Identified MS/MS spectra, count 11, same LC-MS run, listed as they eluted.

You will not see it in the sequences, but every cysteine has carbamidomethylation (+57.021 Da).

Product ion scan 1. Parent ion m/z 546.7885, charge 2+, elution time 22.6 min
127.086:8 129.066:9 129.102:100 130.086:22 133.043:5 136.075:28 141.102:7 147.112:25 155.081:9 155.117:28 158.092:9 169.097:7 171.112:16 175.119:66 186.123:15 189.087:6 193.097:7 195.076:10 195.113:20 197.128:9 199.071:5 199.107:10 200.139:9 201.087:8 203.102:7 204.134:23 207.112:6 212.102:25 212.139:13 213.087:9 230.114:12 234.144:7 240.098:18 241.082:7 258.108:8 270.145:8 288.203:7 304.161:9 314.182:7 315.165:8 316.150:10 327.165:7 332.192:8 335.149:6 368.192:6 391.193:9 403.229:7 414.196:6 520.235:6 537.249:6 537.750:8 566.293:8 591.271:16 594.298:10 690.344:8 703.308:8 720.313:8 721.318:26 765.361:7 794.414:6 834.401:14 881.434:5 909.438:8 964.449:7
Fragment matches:
147.112,y1 +K
204.134,y2 +G
332.192,y3 +Q
403.229,y4 +A
566.293,y5 +Y
881.434,y8 +DSL
212.139,b2 +(+26)-GK
327.165,b3 +D
414.196,b4 +S
690.344,b6 +LY
129.102,y1-H2O
130.086,y1-NH3
186.123,y2-H2O
314.182,y3-H2O
315.165,y3-NH3
195.113,b2-NH3
316.150,internal-DSL
136.075,imm Y
Putative peptide: (+26)-GKDSLYAQGK
Confidence: 85%
Modified residues: an acetaldehyde adduct on the N-terminus
Calculated mass: 1091.5611 Da
Mass error: +1.2 ppm
Explained intensity: 39%
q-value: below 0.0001
Organism: Homo sapiens

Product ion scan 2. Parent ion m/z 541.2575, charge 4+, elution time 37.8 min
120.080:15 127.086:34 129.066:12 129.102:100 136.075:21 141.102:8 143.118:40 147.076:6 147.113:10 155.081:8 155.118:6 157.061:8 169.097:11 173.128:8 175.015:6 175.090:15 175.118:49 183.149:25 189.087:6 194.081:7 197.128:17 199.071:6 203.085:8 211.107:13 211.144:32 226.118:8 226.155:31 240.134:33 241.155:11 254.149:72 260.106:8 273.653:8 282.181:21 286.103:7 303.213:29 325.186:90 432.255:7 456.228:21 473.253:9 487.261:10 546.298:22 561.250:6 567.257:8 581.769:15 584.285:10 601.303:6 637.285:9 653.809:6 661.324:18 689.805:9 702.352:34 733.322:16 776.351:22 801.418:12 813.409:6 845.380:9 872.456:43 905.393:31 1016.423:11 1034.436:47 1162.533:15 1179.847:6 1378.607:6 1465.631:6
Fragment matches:
175.118,y1 +R
303.213,y2 +K
432.255,y3 +E
546.298,y4 +N
273.653,y4(2+)
661.324,y5 +D
776.351,y6 +D
905.393,y7 +E
1034.436,y8 +E
1162.533,y9 +K
581.769,y9(2+)
1378.607,y11 +SE
689.805,y11(2+)
1465.631,y12 +S
733.322,y12(2+)
254.149,b2 +(+26)-VQ
325.186,b3 +A
456.228,b4 +M
584.285,b5 +Q
1016.423,y8-H2O
637.285,y10-H2O(2+)
845.380,y14-NH3(2+)
567.257,b5-NH3
226.155,a2
175.090,internal-AM-CO
203.085,internal-AM
260.106,internal-MQ
Putative peptide: (+26)-VQAMQISSEKEEDDNEKR
Confidence: 90%
Modified residues: an acetaldehyde adduct on the N-terminus
Calculated mass: 2160.9957 Da
Mass error: +2.4 ppm
Explained intensity: 49%
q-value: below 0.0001
Organism: Homo sapiens

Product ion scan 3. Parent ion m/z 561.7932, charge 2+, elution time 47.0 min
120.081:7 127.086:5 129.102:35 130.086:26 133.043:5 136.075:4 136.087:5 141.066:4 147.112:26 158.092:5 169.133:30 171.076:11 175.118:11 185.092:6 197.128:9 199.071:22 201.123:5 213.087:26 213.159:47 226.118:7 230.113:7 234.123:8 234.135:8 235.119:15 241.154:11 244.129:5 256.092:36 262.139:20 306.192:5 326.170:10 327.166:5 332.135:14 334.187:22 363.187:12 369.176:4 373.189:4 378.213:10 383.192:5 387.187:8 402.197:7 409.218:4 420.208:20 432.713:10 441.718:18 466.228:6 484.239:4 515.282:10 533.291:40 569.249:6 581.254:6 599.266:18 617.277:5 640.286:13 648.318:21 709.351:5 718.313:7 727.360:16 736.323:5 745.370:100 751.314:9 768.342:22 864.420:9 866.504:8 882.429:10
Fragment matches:
147.112,y1 +K
262.139,y2 +D
363.187,y3 +T
420.208,y4 +G
533.291,y5 +L
648.318,y6 +D
745.370,y7 +P
373.189,y7(2+)
882.429,y8 +H
441.718,y8(2+)
241.154,b2 +(+26)-TL
378.213,b3 +H
129.102,y1-H2O
130.086,y1-NH3
244.129,y2-H2O
402.197,y4-H2O
515.282,y5-H2O
727.360,y7-H2O
864.420,y8-H2O
432.713,y8-H2O(2+)
213.159,a2
185.092,internal-PD-CO
213.087,internal-PD
235.119,internal-HP
326.170,internal-PDL
383.192,internal-PDLG
387.187,internal-DLGT
484.239,internal-PDLGT
599.266,internal-PDLGTD
Putative peptide: (+26)-TLHPDLGTDK
Confidence: 90%
Modified residues: an acetaldehyde adduct on the N-terminus
Calculated mass: 1121.5717 Da
Mass error: +0.1 ppm
Explained intensity: 62%
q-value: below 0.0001
Organism: Homo sapiens

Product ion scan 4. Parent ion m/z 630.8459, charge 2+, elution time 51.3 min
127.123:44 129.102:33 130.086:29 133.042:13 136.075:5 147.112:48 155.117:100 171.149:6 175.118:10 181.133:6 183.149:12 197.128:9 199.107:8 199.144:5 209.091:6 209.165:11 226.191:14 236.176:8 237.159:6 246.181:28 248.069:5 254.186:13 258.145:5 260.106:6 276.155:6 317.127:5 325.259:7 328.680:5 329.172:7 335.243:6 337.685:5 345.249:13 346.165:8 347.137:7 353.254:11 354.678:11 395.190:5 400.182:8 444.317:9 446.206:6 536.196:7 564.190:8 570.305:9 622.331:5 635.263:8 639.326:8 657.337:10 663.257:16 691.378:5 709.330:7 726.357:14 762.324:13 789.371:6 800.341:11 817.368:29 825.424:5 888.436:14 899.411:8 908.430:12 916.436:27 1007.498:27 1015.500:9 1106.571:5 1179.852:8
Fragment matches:
147.112,y1 +K
246.181,y2 +V
345.249,y3 +V
444.317,y4 +V
691.378,y6 +SC
908.430,y8 +GC
1007.498,y9 +V
1106.571,y10 +V
155.117,b1 +(+26)-K
254.186,b2 +V
353.254,b3 +V
570.305,b5 +GC
657.337,b6 +S
329.172,b6(2+)
817.368,b7 +C
916.436,b8 +V
1015.500,b9 +V
129.102,y1-H2O
130.086,y1-NH3
446.206,y8-NH3(2+)
236.176,b2-H2O
237.159,b2-NH3
335.243,b3-H2O
639.326,b6-H2O
800.341,b7-NH3
400.182,b7-H2O(2+)
899.411,b8-NH3
127.123,a1
226.191,a2
325.259,a3
789.371,a7
888.436,a8
622.331,prec-NH3(2+)
171.149,internal-VV-CO
199.144,internal-VV
248.069,internal-CS
260.106,internal-CV
317.127,internal-VGC
347.137,internal-SCV
133.042,imm C(cam)
Putative peptide: (+26)-KVVGCSCVVVK
Confidence: 90%
Modified residues: an acetaldehyde adduct on the N-terminus
Calculated mass: 1259.6730 Da
Mass error: +3.4 ppm
Explained intensity: 76%
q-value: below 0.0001
Organism: Homo sapiens

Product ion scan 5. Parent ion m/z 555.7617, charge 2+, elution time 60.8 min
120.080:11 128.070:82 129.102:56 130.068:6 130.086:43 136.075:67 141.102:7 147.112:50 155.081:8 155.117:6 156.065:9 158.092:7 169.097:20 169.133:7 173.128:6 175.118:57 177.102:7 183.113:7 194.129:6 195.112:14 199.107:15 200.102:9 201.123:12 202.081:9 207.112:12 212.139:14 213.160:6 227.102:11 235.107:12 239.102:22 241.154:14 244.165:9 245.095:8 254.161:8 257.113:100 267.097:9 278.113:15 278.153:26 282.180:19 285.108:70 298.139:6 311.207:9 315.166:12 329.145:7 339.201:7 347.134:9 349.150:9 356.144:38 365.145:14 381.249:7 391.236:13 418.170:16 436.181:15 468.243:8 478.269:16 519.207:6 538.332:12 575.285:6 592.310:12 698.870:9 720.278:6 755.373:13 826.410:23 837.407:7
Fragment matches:
147.112,y1 +K
278.153,y2 +M
391.236,y3 +L
478.269,y4 +S
592.310,y5 +N
755.373,y6 +Y
826.410,y7 +A
156.065,b1 +(+26)-E
285.108,b2 +E
356.144,b3 +A
519.207,b4 +Y
720.278,b6 +NS
129.102,y1-H2O
130.086,y1-NH3
575.285,y5-NH3
267.097,b2-H2O
128.070,a1
257.113,a2
173.128,internal-SL-CO
183.113,internal-SL-H2O
201.123,internal-SL
202.081,internal-NS
207.112,internal-AY-CO
235.107,internal-AY
278.113,internal-YN
315.166,internal-NSL
347.134,internal-YNS-H2O
349.150,internal-AYN
365.145,internal-YNS
436.181,internal-AYNS
136.075,imm Y
Putative peptide: (+26)-EEAYNSLMK
Confidence: 90%
Modified residues: an acetaldehyde adduct on the N-terminus
Calculated mass: 1109.5063 Da
Mass error: +2.3 ppm
Explained intensity: 67%
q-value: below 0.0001
Organism: Homo sapiens

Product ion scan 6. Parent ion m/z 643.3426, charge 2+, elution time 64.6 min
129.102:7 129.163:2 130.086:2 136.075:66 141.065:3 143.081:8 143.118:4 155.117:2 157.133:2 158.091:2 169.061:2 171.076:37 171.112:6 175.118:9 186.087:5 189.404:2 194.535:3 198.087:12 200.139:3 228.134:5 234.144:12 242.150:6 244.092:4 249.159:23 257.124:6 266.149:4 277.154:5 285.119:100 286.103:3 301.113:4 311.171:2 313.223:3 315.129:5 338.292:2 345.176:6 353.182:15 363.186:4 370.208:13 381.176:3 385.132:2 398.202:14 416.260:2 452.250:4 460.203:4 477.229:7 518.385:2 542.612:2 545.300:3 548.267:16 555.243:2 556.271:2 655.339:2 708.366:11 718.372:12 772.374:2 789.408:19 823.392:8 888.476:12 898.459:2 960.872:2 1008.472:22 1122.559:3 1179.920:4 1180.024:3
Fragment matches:
234.144,y2 +SK
363.186,y3 +E
477.229,y4 +N
548.267,y5 +A
718.372,y7 +GI
789.408,y8 +A
888.476,y9 +V
171.076,b2 +(+26)-SG
285.119,b3 +N
398.202,b4 +I
129.102,y1-H2O
130.086,y1-NH3
345.176,y3-H2O
460.203,y4-NH3
772.374,y8-NH3
381.176,b4-NH3
143.081,a2
257.124,a3
370.208,a4
143.118,internal-VA-CO
158.091,internal-AN-CO
171.112,internal-VA
186.087,internal-AN
200.139,internal-NI-CO
228.134,internal-NI
242.150,internal-AGI
244.092,internal-NE
315.129,internal-ANE
Putative peptide: (+26)-SGNIVAGIANESK
Confidence: 85%
Modified residues: an acetaldehyde adduct on the N-terminus
Calculated mass: 1284.6674 Da
Mass error: +2.5 ppm
Explained intensity: 57%
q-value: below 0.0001
Organism: Homo sapiens

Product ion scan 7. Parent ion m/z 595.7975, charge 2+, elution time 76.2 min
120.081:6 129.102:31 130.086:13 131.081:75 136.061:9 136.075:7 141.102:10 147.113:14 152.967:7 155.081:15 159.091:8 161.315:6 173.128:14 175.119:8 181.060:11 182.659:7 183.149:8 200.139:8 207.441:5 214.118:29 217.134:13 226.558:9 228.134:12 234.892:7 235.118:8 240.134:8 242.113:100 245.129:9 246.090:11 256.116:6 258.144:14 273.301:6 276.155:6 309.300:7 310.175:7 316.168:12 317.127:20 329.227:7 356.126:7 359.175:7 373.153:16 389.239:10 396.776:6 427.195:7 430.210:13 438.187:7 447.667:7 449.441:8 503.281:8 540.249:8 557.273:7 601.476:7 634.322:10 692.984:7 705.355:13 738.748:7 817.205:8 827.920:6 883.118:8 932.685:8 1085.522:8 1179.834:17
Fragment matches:
147.113,y1 +K
276.155,y2 +E
389.239,y3 +I
503.281,y4 +N
634.322,y5 +M
705.355,y6 +A
242.113,b2 +(+26)-SQ
373.153,b3 +M
557.273,b5 +LA
129.102,y1-H2O
130.086,y1-NH3
258.144,y2-H2O
356.126,b3-NH3
540.249,b5-NH3
214.118,a2
316.168,internal-MLA
317.127,internal-AMN
359.175,internal-MNI
430.210,internal-LAMN
Putative peptide: (+26)-SQMLAMNIEK
Confidence: 85%
Modified residues: an acetaldehyde adduct on the N-terminus
Calculated mass: 1189.5835 Da
Mass error: -2.6 ppm
Explained intensity: 44%
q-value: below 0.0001
Organism: Homo sapiens

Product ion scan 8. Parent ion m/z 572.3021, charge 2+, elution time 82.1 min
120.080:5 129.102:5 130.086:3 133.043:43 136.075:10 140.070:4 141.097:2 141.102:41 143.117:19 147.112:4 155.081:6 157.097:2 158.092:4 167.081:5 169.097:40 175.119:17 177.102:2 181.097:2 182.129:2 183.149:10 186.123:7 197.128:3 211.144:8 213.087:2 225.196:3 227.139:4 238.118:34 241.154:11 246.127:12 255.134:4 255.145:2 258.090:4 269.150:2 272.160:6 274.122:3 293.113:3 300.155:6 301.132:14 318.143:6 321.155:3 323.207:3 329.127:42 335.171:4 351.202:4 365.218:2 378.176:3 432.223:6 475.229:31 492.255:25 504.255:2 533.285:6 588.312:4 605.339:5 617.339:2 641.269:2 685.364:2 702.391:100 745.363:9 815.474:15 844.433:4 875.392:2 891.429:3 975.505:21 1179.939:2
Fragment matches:
175.119,y1 +R
492.255,y4 +PGY
605.339,y5 +L
702.391,y6 +P
815.474,y7 +L
975.505,y8 +C
169.097,b2 +(+26)-AA
329.127,b3 +C
158.092,y1-NH3
321.155,y2-NH3
378.176,y3-NH3
475.229,y4-NH3
588.312,y5-NH3
685.364,y6-NH3
141.102,a2
301.132,a3
155.081,internal-PG
183.149,internal-LP-CO
211.144,internal-LP
246.127,internal-CL-CO
274.122,internal-CL
318.143,internal-PGY
365.218,internal-PLPG
133.043,imm C(cam)
136.075,imm Y
Putative peptide: (+26)-AACLPLPGYR
Confidence: 90%
Modified residues: an acetaldehyde adduct on the N-terminus
Calculated mass: 1142.5906 Da
Mass error: -0.9 ppm
Explained intensity: 70%
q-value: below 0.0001
Organism: Homo sapiens

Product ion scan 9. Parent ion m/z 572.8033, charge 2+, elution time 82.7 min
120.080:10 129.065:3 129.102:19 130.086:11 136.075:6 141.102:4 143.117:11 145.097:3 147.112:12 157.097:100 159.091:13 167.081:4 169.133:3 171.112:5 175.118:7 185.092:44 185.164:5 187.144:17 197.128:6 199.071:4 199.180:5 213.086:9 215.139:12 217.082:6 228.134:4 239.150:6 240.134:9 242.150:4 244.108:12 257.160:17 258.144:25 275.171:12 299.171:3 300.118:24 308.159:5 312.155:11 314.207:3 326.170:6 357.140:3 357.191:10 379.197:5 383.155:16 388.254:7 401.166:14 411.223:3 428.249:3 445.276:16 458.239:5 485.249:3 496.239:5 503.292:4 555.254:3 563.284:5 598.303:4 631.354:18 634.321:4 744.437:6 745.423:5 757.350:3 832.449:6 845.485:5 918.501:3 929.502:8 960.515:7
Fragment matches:
147.112,y1 +K
275.171,y2 +Q
388.254,y3 +I
445.276,y4 +G
631.354,y5 +W
744.437,y6 +L
845.485,y7 +T
960.515,y8 +D
185.092,b2 +(+26)-SA
300.118,b3 +D
401.166,b4 +T
757.350,b7 +LWG
129.102,y1-H2O
130.086,y1-NH3
257.160,y2-H2O
258.144,y2-NH3
428.249,y4-NH3
167.081,b2-H2O
383.155,b4-H2O
496.239,b5-H2O
157.097,a2
143.117,internal-GI-CO
171.112,internal-GI
187.144,internal-TL-CO
197.128,internal-TL-H2O
199.071,internal-DT-H2O
215.139,internal-TL
217.082,internal-DT
242.150,internal-IQ
244.108,internal-WG
299.171,internal-GIQ
357.191,internal-LWG
458.239,internal-TLWG
485.249,internal-WGIQ
159.091,imm W
Putative peptide: (+26)-SADTLWGIQK
Confidence: 85%
Modified residues: an acetaldehyde adduct on the N-terminus
Calculated mass: 1143.5924 Da
Mass error: -0.3 ppm
Explained intensity: 76%
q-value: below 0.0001
Organism: Homo sapiens

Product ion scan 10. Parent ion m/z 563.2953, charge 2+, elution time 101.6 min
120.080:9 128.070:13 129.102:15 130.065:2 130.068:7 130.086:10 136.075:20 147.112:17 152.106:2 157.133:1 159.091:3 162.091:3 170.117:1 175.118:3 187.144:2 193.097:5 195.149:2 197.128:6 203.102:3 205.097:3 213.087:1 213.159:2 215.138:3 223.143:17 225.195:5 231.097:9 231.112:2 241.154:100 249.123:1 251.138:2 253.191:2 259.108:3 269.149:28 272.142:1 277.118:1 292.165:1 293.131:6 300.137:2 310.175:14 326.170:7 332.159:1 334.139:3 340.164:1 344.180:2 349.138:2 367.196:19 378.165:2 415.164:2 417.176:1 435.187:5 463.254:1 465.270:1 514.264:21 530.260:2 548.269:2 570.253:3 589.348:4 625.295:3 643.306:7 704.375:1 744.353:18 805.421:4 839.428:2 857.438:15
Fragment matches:
147.112,y1 +K
310.175,y2 +Y
367.196,y3 +G
514.264,y4 +F
643.306,y5 +E
744.353,y6 +T
857.438,y7 +L
269.149,b2 +(+26)-EL
129.102,y1-H2O
130.086,y1-NH3
292.165,y2-H2O
249.123,y4-NH3(2+)
625.295,y5-H2O
839.428,y7-H2O
251.138,b2-H2O
465.270,b4-H2O
128.070,a1
241.154,a2
187.144,internal-LT-CO
197.128,internal-LT-H2O
203.102,internal-TE-CO
205.097,internal-FG
213.087,internal-TE-H2O
215.138,internal-LT
231.097,internal-TE
259.108,internal-EF-H2O
277.118,internal-EF
326.170,internal-LTE-H2O
334.139,internal-EFG
344.180,internal-LTE
378.165,internal-TEF
435.187,internal-TEFG
120.080,imm F
136.075,imm Y
Putative peptide: (+26)-ELLTEFGYK
Confidence: 85%
Modified residues: an acetaldehyde adduct on the N-terminus
Calculated mass: 1124.5754 Da
Mass error: +0.6 ppm
Explained intensity: 80%
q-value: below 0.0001
Organism: Homo sapiens

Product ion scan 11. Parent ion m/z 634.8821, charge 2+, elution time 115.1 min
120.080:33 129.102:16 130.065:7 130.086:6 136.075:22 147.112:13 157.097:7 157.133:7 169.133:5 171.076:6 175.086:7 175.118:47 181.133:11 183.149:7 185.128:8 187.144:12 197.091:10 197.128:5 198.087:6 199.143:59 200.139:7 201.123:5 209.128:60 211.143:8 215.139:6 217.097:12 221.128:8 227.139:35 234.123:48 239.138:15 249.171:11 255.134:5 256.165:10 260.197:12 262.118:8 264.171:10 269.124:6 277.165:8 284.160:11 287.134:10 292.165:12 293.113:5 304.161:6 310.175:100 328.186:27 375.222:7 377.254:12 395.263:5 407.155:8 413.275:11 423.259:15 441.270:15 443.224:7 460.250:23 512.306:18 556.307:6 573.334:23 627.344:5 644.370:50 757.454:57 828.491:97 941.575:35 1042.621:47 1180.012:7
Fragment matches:
175.118,y1 +R
304.161,y2 +E
460.250,y4 +GV
573.334,y5 +L
644.370,y6 +A
757.454,y7 +L
828.491,y8 +A
941.575,y9 +I
1042.621,y10 +T
227.139,b2 +(+26)-LS
328.186,b3 +T
441.270,b4 +I
512.306,b5 +A
287.134,y2-NH3
443.224,y4-NH3
556.307,y5-NH3
627.344,y6-NH3
209.128,b2-H2O
310.175,b3-H2O
423.259,b4-H2O
199.143,a2
413.275,a4
129.102,internal-GV-CO
157.097,internal-GV
157.133,internal-IA-CO
185.128,internal-IA
187.144,internal-TI-CO
197.128,internal-TI-H2O
215.139,internal-TI
256.165,internal-ALA
Putative peptide: (+26)-LSTIALALGVER
Confidence: 90%
Modified residues: an acetaldehyde adduct on the N-terminus
Calculated mass: 1267.7500 Da
Mass error: -0.3 ppm
Explained intensity: 70%
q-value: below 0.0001

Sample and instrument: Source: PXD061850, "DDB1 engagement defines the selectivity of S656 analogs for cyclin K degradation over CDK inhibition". The sample is from Homo sapiens. The study characterises S656, a molecular glue degrader that drives CRL4-dependent degradation of cyclin K, found in a phenotypic screen of primary acute myeloid leukemia specimens. Whole-proteome mass spectrometry compared OCI-AML5 cells treated for 5 hours with 8 µM S656 or DMSO vehicle in biological triplicate. Sample details: strain: OCI-AML5; material: cells. Protease: trypsin. Which instrument and fragmentation? Q Exactive HF and HCD.